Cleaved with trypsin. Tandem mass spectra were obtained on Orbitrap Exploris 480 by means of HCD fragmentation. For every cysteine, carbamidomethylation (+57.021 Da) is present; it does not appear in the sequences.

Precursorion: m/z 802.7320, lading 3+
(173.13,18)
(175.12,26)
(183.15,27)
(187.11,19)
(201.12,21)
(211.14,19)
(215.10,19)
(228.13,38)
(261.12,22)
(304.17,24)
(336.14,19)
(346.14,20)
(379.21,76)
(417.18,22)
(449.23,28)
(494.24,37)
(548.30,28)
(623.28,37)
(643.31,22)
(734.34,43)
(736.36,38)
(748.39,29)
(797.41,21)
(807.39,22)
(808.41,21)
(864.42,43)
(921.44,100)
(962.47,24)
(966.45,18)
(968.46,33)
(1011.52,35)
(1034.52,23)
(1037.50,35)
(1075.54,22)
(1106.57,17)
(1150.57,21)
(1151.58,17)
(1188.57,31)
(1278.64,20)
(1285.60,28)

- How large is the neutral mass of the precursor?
  2405.174 Da, obtained as 3 × (m/z − 1.00728).

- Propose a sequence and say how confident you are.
  #1 VGFMLPYTGTYAALGGAIEN(+0.98)GFR: 99%

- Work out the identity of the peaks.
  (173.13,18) unassigned
(175.12,26) y(1)
(183.15,27) internal-LP-CO
(187.11,19) unassigned
(201.12,21) unassigned
(211.14,19) internal-LP
(215.10,19) unassigned
(228.13,38) internal-LGG
(261.12,22) internal-PY
(304.17,24) b(3)
(336.14,19) internal-GFM
(346.14,20) unassigned
(379.21,76) y(3)
(417.18,22) unassigned
(449.23,28) unassigned
(494.24,37) y(4)
(548.30,28) b(5)
(623.28,37) y(5)
(643.31,22) unassigned
(734.34,43) unassigned
(736.36,38) y(6)
(748.39,29) unassigned
(797.41,21) unassigned
(807.39,22) y(7)
(808.41,21) b(7)
(864.42,43) y(8)
(921.44,100) y(9)
(962.47,24) unassigned
(966.45,18) unassigned
(968.46,33) unassigned
(1011.52,35) unassigned
(1034.52,23) y(10)
(1037.50,35) unassigned
(1075.54,22) unassigned
(1106.57,17) unassigned
(1150.57,21) unassigned
(1151.58,17) unassigned
(1188.57,31) unassigned
(1278.64,20) unassigned
(1285.60,28) unassigned

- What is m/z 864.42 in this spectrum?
  That's y(8) at m/z 864.42, in other words the last 8 residues (GAIENGFR), charge 1+.

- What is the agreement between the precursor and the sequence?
  The theoretical m/z is 802.7315, which gives an error of +0.7 ppm.

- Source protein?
  Extracellular ligand-binding receptor (Rmet_1226, Q1LP14), residues 40 to 62.